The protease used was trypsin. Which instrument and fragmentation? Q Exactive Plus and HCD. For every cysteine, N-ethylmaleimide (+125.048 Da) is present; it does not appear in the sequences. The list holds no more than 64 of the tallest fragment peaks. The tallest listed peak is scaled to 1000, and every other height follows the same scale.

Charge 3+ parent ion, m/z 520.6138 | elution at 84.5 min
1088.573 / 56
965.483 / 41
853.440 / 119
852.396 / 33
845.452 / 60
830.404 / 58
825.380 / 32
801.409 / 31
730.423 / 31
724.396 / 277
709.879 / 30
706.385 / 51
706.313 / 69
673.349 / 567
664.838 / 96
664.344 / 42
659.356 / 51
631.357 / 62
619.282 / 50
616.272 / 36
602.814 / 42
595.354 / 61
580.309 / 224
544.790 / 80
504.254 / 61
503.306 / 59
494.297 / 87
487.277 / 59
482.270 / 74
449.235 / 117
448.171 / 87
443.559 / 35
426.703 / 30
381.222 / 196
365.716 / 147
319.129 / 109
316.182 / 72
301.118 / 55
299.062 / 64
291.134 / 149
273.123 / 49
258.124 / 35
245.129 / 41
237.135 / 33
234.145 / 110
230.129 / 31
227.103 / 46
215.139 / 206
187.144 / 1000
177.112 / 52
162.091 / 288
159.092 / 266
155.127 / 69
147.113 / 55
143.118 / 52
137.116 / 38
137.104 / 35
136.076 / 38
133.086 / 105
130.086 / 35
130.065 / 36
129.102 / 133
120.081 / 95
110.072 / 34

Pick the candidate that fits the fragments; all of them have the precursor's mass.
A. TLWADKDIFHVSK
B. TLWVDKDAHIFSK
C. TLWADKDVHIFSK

Option C: TLWADKDVHIFSK.

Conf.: 99%
Explained peaks: y1 147.113, y2 234.145, y4 494.297, y5 631.357, y5^2 316.182, y6 730.423, y6^2 365.716, y7 845.452, y8^2 487.277, y9 1088.573, y9^2 544.790, y10^2 580.309, y11^2 673.349, y11^3 449.235, b2 215.139, b7 830.404, y1-18 129.102, y1-17 130.086, y11-18^2 664.344, y11-17^2 664.838, a2 187.144, int. WA-28 230.129, int. VH 237.135, int. WA 258.124, immonium H 110.072, immonium F 120.081, immonium W 159.092